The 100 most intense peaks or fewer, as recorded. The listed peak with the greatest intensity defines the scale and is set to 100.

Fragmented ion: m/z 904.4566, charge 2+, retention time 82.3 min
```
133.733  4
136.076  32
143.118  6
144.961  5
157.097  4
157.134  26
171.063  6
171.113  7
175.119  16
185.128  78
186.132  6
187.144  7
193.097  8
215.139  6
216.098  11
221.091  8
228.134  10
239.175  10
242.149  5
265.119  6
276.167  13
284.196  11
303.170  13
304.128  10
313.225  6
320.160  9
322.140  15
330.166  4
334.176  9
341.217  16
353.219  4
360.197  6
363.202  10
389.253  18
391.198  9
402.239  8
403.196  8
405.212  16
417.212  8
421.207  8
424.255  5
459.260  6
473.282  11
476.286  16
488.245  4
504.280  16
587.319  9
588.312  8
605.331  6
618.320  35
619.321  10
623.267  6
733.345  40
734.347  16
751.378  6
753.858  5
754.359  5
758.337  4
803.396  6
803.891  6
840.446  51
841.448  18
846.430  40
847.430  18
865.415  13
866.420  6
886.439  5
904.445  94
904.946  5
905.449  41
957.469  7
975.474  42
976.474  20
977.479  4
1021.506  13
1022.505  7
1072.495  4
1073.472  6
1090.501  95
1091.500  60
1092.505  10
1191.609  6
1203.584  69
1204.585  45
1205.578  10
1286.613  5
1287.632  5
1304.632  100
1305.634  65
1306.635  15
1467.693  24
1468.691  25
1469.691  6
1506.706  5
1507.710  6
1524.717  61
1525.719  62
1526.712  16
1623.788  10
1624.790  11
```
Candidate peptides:
1. LAVGYTLDELDNDITR (0.99)
Chemical formula: C78H126N20O29; Calculated mass: 1806.9000 Da; Share of listed intensity explained: 76%; Precursor neutral mass: 1806.899 Da; Residues the ladder does not order: L1-A2
Explained peaks:
imm. Y	136.076
internal-AV-CO	143.118
internal-VG	157.097
a2	157.134
internal-AV	171.113
y1	175.119
b2	185.128
b2 isotope	186.132
internal-TL-CO	187.144
internal-GY-CO	193.097
internal-TL	215.139
internal-GY	221.091
internal-AVG	228.134
internal-YT	265.119
y2	276.167
b3	284.196
internal-GYT-H2O	304.128
a4	313.225
internal-VGY	320.160
internal-GYT	322.140
internal-TLD	330.166
b4	341.217
y3	389.253
internal-AVGY	391.198
internal-VGYT	421.207
a5	476.286
y8^2+	488.245
b5	504.280
b6-H2O	587.319
b6	605.331
y5	618.320
y5 isotope	619.321
y6	733.345
y6 isotope	734.347
y13-H2O^2+	753.858
y13-H2O^2+ isotope	754.359
y14-H2O^2+	803.396
y14-H2O^2+ isotope	803.891
y7	846.430
y7 isotope	847.430
y8-H2O	957.469
y8	975.474
y8 isotope	976.474
y8 2nd isotope	977.479
y9-H2O	1072.495
y9-NH3	1073.472
y9	1090.501
y9 isotope	1091.500
y9 2nd isotope	1092.505
y10	1203.584
y10 isotope	1204.585
y10 2nd isotope	1205.578
b12-H2O	1286.613
b12	1304.632
b12 isotope	1305.634
b12 2nd isotope	1306.635
y12	1467.693
y12 isotope	1468.691
y12 2nd isotope	1469.691
y13-H2O	1506.706
y13-H2O isotope	1507.710
y13	1524.717
y13 isotope	1525.719
y13 2nd isotope	1526.712
y14	1623.788
y14 isotope	1624.790

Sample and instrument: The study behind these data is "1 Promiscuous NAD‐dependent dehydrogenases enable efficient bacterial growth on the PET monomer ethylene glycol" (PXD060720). Source organism: Paracoccus denitrificans SD1. Sample conditions: material: cells. Enzymatic digestion was performed using trypsin. Tandem mass spectra were obtained on Orbitrap Exploris 480 by means of HCD fragmentation.